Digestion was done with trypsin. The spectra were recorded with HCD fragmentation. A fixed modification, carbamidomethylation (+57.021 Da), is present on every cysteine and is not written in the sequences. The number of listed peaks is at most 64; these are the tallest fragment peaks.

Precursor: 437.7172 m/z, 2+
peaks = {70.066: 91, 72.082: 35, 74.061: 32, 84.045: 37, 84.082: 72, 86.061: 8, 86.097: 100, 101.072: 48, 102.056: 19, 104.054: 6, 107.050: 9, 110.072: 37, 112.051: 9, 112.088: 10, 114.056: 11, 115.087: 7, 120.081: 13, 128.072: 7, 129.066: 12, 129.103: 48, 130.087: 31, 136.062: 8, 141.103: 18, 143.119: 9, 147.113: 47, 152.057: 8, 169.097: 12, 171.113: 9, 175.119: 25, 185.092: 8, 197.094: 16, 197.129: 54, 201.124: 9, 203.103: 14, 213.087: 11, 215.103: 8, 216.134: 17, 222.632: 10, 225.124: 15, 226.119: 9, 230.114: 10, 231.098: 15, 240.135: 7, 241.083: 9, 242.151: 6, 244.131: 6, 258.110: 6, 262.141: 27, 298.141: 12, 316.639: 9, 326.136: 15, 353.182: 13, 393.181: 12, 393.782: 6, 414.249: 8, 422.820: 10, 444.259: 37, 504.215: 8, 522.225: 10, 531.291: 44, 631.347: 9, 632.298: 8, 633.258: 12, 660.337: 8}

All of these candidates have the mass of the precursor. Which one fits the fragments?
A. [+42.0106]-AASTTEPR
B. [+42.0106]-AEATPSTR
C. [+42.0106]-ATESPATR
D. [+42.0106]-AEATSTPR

C

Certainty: 0.99
What each peak is: 70.066: Imm-P | 531.291: y5 | 84.045: Imm-E-18 | 444.259: y4 | 74.061: Imm-T | 175.119: y1 | 102.056: Imm-E | 197.094: b2-18 | 326.136: b3-18 | 114.056: b1 | 112.088: Imm-R-17 | 222.632: y4^2+ | 215.103: b2 | 660.337: y6 | 86.061: a1